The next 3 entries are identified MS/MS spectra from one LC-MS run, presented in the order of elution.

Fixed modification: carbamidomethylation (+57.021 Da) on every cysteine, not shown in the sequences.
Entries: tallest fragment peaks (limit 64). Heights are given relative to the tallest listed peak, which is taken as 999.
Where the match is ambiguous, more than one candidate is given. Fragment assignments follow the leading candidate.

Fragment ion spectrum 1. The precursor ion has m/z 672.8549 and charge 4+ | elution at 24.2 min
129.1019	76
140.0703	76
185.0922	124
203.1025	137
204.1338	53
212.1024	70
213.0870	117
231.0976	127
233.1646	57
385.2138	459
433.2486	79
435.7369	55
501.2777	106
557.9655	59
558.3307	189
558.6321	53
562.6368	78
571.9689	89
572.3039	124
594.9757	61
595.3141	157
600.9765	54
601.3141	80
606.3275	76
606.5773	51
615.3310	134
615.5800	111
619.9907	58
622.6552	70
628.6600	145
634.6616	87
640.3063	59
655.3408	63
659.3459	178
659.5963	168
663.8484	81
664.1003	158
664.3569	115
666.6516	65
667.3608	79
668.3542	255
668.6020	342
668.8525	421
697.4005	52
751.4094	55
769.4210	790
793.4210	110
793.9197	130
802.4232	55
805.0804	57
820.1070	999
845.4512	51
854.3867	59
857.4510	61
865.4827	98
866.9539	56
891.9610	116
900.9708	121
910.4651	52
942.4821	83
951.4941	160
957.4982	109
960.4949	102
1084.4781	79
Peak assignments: 204.13 y2 | 769.42 y8 | 385.21 y8++ | 435.74 y9++ | 957.50 y10 | 820.11 y24+++ | 615.33 y24++++ | 231.10 b2 | 802.42 b15++ | 960.49 b18++ | 129.10 y1-H2O | 655.34 y7-NH3 | 751.41 y8-H2O | 213.09 b2-H2O | 793.42 b15-H2O++ | 793.92 b15-NH3++ | 857.45 b16-H2O++ | 900.97 b17-H2O++ | 951.49 b18-H2O++ | 203.10 a2 | 668.35 prec-H2O++++ | 668.60 prec-NH3++++ | 185.09 int SP | 212.10 int PN | 615.58 y24++++ M+1 | 668.85 prec-NH3++++ M+1
Rank 1: ETPEDKPKPGRASPLQSTPNPSGLGK 90%
Chemical formula: C115H190N34O40; Calculated mass: 2687.3879 Da; Precursor mass error: +1.0 ppm; Backbone bonds with an ion: 6 of 25; Observed mass: 2687.390 Da

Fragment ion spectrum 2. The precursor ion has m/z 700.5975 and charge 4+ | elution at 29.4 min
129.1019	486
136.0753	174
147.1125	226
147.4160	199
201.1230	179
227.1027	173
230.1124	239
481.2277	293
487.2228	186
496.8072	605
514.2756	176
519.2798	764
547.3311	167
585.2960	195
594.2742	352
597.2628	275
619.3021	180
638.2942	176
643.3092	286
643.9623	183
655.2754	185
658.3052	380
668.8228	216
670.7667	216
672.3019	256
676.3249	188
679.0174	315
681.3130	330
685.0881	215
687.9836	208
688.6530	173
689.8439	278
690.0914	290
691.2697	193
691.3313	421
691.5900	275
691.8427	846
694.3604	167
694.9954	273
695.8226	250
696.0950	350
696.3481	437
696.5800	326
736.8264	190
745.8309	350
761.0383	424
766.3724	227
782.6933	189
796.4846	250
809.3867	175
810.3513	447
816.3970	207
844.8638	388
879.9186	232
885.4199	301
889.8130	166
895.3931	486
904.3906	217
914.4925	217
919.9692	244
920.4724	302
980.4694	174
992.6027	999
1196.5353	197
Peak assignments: 147.11 y1 | 796.48 y6 | 992.60 y8 | 496.81 y8++ | 547.33 y9++ | 919.97 y16++ | 761.04 y20+++ | 519.28 b5 | 481.23 b9++ | 594.27 b11++ | 681.31 b13++ | 745.83 b14++ | 810.35 b15++ | 904.39 b17++ | 782.69 b21+++ | 129.10 y1-H2O | 672.30 b13-H2O++ | 736.83 b14-H2O++ | 844.86 b16-H2O++ | 895.39 b17-H2O++ | 696.10 prec-H2O++++ | 696.35 prec-NH3++++ | 227.10 int PE | 920.47 y16++ M+1
Rank 1: RGAPHPESEPESSEESTPVWRPPLK 90%
Chemical formula: C122H187N35O41; Calculated mass: 2798.3624 Da; Precursor mass error: -0.5 ppm; Backbone bonds with an ion: 11 of 24; Observed mass: 2798.361 Da

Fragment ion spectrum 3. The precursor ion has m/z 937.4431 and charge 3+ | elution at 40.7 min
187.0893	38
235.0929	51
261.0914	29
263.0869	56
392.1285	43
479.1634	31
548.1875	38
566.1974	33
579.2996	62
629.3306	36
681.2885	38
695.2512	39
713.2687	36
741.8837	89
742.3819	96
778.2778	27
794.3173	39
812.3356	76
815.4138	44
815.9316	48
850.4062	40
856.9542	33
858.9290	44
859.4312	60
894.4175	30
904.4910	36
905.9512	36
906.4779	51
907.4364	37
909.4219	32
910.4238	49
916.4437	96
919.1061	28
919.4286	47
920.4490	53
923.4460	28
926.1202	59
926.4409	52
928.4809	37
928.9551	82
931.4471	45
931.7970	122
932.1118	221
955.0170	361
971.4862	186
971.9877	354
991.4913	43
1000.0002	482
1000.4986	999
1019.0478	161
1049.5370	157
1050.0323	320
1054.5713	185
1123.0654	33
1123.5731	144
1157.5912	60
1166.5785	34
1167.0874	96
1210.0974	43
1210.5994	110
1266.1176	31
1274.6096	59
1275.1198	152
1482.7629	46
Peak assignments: 1157.59 y11 | 579.30 y11++ | 1482.76 y14 | 741.88 y14++ | 815.41 y15++ | 858.93 y16++ | 971.49 y18++ | 1000.00 y19++ | 1049.54 y20++ | 1123.07 y21++ | 1166.58 y22++ | 1210.10 y23++ | 1274.61 y24++ | 263.09 b2 | 392.13 b3 | 479.16 b4 | 566.20 b5 | 713.27 b6 | 812.34 b7 | 859.43 y8-NH3 | 850.41 y16-NH3++ | 991.49 y19-NH3++ | 1266.12 y24-NH3++ | 548.19 b5-H2O | 695.25 b6-H2O | 794.32 b7-H2O | 235.09 a2 | 931.45 prec-H2O+++ | 742.38 y14++ M+1 | 971.99 y18++ M+1 | 1000.50 y19++ M+1 | 1050.03 y20++ M+1 | 1210.60 y23++ M+1 | 1275.12 y24++ M+1
Rank 1: MMESSFVGPQSFPEVPSPDRGSQSVK 90%
Chemical formula: C121H188N32O41S2; Calculated mass: 2809.3051 Da; Precursor mass error: +0.8 ppm; Backbone bonds with an ion: 11 of 25; Observed mass: 2809.307 Da

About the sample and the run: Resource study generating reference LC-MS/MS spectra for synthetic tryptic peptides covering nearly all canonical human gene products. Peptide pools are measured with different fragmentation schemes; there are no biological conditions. Sample conditions: run type: standard. Ions fragmented via HCD. Material: synthetic peptides.